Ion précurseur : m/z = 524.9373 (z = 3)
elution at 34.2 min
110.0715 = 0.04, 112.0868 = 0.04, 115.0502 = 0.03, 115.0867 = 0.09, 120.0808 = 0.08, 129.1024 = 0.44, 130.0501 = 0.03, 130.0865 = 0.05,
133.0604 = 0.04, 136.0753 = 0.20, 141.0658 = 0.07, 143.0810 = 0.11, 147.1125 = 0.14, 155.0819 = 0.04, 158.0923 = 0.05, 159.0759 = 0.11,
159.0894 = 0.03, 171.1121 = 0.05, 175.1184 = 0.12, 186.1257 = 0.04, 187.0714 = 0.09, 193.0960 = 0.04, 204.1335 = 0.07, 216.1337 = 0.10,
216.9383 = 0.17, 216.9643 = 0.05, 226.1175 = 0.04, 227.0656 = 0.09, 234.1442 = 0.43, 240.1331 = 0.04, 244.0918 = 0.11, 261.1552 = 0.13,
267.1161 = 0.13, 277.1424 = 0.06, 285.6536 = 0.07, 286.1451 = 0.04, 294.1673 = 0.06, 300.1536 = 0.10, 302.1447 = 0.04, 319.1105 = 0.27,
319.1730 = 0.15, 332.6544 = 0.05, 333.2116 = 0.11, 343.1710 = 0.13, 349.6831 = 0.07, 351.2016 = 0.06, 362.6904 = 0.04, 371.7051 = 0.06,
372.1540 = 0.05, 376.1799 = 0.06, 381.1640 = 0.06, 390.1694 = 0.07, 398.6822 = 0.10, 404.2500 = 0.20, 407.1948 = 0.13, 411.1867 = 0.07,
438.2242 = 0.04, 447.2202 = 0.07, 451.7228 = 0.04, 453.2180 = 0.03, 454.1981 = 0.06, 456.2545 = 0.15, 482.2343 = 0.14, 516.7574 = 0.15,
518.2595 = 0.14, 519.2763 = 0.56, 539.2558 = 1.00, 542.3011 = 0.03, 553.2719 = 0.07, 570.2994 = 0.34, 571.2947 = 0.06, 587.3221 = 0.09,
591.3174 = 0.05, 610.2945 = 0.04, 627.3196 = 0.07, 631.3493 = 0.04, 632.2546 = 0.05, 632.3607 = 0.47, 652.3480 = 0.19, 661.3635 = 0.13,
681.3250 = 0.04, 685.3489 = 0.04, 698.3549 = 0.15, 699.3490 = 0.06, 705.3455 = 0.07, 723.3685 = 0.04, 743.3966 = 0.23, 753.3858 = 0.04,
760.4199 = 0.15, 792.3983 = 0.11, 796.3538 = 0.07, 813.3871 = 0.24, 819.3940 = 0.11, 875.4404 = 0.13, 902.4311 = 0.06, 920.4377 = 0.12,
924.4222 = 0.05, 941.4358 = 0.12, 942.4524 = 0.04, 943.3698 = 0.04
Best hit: GERLNQDQLDAVSK
Confidence in the match: 0.99
Could also be: n/a
Chemical formula: C64H109N21O25
Monoisotopic mass: 1571.7903 Da
Error: -0.2 ppm
Intensity explained: 49%
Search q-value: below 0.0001
Protein match: Caprin-1 (Caprin1, Q60865)
Position in protein: 83-96
Organism: Mus musculus
Measured neutral mass: 1571.790 Da
Stretches of unproven order: G1-E2
What each peak is: 112.0868: Imm-R-NH3, 129.1024: y1-H2O, 130.0865: y1-NH3, 147.1125: y1, 159.0759: a2, 171.1121: AV internal, 187.0714: b2, 216.1337: y2-H2O, 234.1442: y2, 244.0918: QD internal, 277.1424: b5-NH3(2+), 285.6536: b5(2+), 300.1536: LDA internal, 333.2116: y3, 343.1710: b3, 349.6831: b6(2+), 371.7051: y7-H2O(2+), 398.6822: b7-NH3(2+), 404.2500: y4, 407.1948: b7(2+), 438.2242: y8(2+), 456.2545: b4, 519.2763: y5, 542.3011: a5, 553.2719: b5-NH3, 570.2994: b5, 632.3607: y6, 681.3250: b6-NH3, 685.3489: y12-NH3(2+), 698.3549: b6, 705.3455: b13-NH3(2+), 743.3966: y7-NH3, 760.4199: y7, 796.3538: b7-NH3, 813.3871: b7, 875.4404: y8, 924.4222: b8-NH3, 941.4358: b8

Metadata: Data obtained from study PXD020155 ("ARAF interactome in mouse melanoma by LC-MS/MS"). The sample was taken from Mus musculus. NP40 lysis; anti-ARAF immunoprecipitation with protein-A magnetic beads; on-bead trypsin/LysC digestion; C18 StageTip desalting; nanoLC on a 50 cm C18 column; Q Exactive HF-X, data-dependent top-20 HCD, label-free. Conditions of this sample: strain: NRAS-mutated mouse melanoma cells; material: cultured melanoma cells; medium: HAM F-12 with 10% fetal bovine serum; extract: anti-ARAF immunoprecipitation, on-bead tryptic digest. Digestion: trypsin. The instrument was Q Exactive HF-X, and the fragmentation method was HCD.